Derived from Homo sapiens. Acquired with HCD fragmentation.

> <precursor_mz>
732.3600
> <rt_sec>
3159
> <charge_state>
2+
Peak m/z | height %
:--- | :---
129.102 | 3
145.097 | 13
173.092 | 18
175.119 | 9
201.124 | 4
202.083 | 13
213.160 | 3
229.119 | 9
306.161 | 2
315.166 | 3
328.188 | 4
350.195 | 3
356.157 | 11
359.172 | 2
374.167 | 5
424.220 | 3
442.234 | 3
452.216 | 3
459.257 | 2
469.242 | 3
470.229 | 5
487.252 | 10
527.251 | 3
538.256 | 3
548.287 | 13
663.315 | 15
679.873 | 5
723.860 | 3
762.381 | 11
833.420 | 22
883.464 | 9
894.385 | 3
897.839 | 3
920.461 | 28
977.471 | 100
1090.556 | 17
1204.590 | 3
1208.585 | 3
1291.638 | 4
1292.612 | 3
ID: TASNLGSAVDELMR (99%)
Modifications: none
Monoisotopic mass: 1462.7086 Da
Matched intensity: 82%
Protein: E3 ubiquitin-protein ligase HUWE1 (HUWE1, Q7Z6Z7)
Neutral mass: 1462.705 Da
Residues whose order the peaks leave open: T1-A2, E11-L12
Assigned peaks: 145.10 (a2) | 173.09 (b2) | 175.12 (y1) | 202.08 (internal-SN) | 306.16 (y2) | 315.17 (internal-SNL) | 356.16 (b4-H2O) | 374.17 (b4) | 452.22 (y8-NH3++) | 459.26 (a5) | 469.24 (b5-H2O) | 470.23 (b5-NH3) | 487.25 (b5) | 527.25 (b6-NH3) | 548.29 (y4) | 663.32 (y5) | 762.38 (y6) | 833.42 (y7) | 920.46 (y8) | 977.47 (y9) | 1090.56 (y10) | 1204.59 (y11) | 1291.64 (y12)